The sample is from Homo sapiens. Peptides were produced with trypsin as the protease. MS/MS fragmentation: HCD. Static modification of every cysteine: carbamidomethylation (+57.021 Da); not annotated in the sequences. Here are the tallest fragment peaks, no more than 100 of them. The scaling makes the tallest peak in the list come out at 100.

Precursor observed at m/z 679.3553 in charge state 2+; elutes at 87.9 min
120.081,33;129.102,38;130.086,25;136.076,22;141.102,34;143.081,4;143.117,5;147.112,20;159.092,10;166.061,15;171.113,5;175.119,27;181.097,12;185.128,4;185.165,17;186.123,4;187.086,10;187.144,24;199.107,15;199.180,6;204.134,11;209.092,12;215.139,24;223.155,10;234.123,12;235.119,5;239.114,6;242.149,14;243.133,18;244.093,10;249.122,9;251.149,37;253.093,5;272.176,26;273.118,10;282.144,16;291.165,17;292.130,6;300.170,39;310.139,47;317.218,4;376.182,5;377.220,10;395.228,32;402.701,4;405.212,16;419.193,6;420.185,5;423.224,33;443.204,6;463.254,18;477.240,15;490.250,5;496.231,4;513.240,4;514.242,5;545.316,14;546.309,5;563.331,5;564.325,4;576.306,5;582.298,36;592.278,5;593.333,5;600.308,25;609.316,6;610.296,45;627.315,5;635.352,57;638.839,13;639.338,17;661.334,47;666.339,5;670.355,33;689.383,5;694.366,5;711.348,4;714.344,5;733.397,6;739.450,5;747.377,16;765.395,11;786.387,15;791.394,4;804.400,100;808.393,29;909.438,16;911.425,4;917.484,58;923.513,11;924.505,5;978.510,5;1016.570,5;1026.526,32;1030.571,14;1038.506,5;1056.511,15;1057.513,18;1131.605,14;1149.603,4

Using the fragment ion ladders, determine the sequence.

Converting the precursor at m/z 679.3553 (2+) to neutral mass gives 1356.696 Da.

From a start of water plus a proton (19.018), the y ions read from the C-terminal end:
y1 147.112: +128.094 = K
y2 204.134: +57.022 = G
y3 291.165: +87.031 = S
y5 463.254: +172.089 = perhaps A + T (order unknown)
y6 600.308: +137.054 = H
y7 747.377: +147.069 = F
y8 804.400: +57.023 = G
y9 917.484: +113.084 = L/I
y10 1030.571: +113.087 = L/I
y11 1131.605: +101.034 = T
Remaining mass between the last y ion and MH+: 226.10 = perhaps E + P (order unknown)

So far the sequence reads {226.10}TLLGFH{172.089}SGK, with masses in place of the unread parts. Leu and Ile weigh the same, so both are written L.

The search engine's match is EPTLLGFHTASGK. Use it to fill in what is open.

- EP: calculated 226.095, observed 226.10
- TA: calculated 172.085, observed 172.089
Its calculated mass is 1356.704 Da, and the precursor gives 1356.696.

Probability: 0.99
Annotated peaks: 120.081 imm. F | 129.102 y1-H2O | 130.086 y1-NH3 | 147.112 y1 | 186.123 y2-H2O | 199.107 a2 | 204.134 y2 | 209.092 b2-H2O | 291.165 y3 | 310.139 b3-H2O | 402.701 y8²⁺ | 423.224 b4-H2O | 443.204 internal GFHT | 463.254 y5 | 582.298 y6-H2O | 593.333 b6-H2O | 600.308 y6 | 670.355 prec-H2O²⁺ | 747.377 y7 | 786.387 y8-H2O | 804.400 y8 | 917.484 y9 | 978.510 b9-H2O | 1030.571 y10 | 1131.605 y11